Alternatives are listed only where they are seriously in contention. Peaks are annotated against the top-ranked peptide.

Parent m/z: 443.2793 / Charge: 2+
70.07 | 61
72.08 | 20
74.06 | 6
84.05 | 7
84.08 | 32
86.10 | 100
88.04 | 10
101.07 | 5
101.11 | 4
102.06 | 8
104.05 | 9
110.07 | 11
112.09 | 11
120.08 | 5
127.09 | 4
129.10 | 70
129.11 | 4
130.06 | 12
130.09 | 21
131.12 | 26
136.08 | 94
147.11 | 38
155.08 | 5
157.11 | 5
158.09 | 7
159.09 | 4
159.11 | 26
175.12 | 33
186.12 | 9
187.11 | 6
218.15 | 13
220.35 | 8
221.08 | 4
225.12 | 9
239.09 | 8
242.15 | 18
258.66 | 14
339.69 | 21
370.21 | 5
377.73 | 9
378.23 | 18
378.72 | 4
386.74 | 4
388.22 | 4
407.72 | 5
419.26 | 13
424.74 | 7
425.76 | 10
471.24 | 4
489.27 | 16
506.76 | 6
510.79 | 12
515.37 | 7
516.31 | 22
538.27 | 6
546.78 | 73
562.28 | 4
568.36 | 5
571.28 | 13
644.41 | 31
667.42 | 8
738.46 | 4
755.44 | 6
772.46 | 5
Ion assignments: {"y1": 147.11, "y4": 515.37, "y5": 644.41, "y6": 772.46, "y6²⁺": 386.74, "b2": 242.15, "y1-H2O": 129.10, "y1-NH3": 130.09, "y6-NH3": 755.44, "y6-H2O²⁺": 377.73, "y6-NH3²⁺": 378.23, "b2-NH3": 225.12, "imm. V": 72.08, "imm. E-H2O": 84.05, "imm. K-NH3": 84.08, "imm. L/I": 86.10, "imm. Q": 101.07, "imm. K": 101.11, "imm. E": 102.06, "imm. R-NH3": 112.09, "imm. R": 129.11}
Candidate peptides:
#1 LQELVRK	almost certain
PTMs: none; Elemental formula: C39H72N12O11; Matched intensity: 41%; Order not shown by the fragments: L4-R6

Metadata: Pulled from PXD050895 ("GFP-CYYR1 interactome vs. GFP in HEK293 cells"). The sample was obtained from Homo sapiens. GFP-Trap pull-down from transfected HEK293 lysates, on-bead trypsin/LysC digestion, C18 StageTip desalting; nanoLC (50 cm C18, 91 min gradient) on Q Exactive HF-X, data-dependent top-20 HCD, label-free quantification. Recorded for this sample: strain: HEK293; material: cell lysate; extract: GFP-Trap affinity pull-down. Proteolysis: trypsin. Note that the data were acquired on Q Exactive HF-X with HCD fragmentation.